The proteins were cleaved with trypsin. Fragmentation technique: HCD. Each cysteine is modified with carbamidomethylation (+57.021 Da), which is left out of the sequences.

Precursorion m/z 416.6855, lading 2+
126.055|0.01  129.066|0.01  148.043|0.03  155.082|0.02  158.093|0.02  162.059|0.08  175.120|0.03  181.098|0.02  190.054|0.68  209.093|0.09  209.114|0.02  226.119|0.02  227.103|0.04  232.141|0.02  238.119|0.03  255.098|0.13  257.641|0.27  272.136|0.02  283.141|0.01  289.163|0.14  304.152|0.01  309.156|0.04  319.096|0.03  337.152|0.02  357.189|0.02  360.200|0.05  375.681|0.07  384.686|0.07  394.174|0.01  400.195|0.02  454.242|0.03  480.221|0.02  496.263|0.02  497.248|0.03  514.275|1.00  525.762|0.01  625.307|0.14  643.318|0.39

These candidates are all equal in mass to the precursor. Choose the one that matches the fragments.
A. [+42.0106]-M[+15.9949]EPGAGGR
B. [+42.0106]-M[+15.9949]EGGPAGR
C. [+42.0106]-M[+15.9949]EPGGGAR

[+42.0106]-M[+15.9949]EPGAGGR, labeled A. The counts of b and y ions that match are 10 for A, 7 for B and 8 for C.

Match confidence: high, 99%
Ions assigned: int(GA) (129.066) | int(PG) (155.082) | y1-NH3 (158.093) | a1 (162.059) | y1 (175.120) | b1 (190.054) | int(EP-H2O) (209.093) | y5++ (209.114) | int(PGA) (226.119) | int(EP) (227.103) | y2 (232.141) | b2-CH4SO (255.098) | y6++ (257.641) | y3-NH3 (272.136) | int(PGAG) (283.141) | y3 (289.163) | b2 (319.096) | y4 (360.200) | prec-CH4SO++ (384.686) | y5-NH3 (400.195) | y6-NH3 (497.248) | y6 (514.275) | y7-H2O (625.307) | y7 (643.318)